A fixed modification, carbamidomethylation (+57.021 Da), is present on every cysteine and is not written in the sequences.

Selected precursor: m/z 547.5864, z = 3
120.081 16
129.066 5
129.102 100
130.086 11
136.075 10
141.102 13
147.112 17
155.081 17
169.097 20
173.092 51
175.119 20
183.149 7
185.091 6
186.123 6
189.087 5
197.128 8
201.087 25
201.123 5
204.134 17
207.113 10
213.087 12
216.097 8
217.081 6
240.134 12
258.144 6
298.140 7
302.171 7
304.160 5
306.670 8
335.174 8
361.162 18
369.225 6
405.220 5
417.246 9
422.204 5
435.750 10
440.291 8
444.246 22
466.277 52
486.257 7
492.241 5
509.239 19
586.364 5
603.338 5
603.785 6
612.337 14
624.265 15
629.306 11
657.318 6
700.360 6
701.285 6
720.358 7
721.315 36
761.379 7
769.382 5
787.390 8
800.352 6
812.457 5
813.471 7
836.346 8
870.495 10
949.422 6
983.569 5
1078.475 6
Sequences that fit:
1. AESFKELDPDSSMGK: 99%
Formula: C69H109N17O27S
Calculated mass: 1639.7400 Da
Matched intensity: 49%
Labelled peaks: 120.081 -> immonium F, 129.102 -> y1-18, 130.086 -> y1-17, 147.112 -> y1, 173.092 -> a2, 186.123 -> y2-18, 201.087 -> b2, 204.134 -> y2, 335.174 -> y3, 361.162 -> y7^2, 422.204 -> y4, 486.257 -> internal-KELD, 492.241 -> internal-ESFK, 509.239 -> y5, 603.785 -> y11^2, 624.265 -> y6, 721.315 -> y7, 787.390 -> b7-18, 836.346 -> y8, 949.422 -> y9, 1078.475 -> y10

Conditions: Species of origin: Homo sapiens. Conditions of this sample: clinical group: rheumatoid arthritis; material: CD4+ T cells; treatment: tocilizumab; time: 4 months; method: LC-MS/MS Q Exactive. Fragmented using HCD.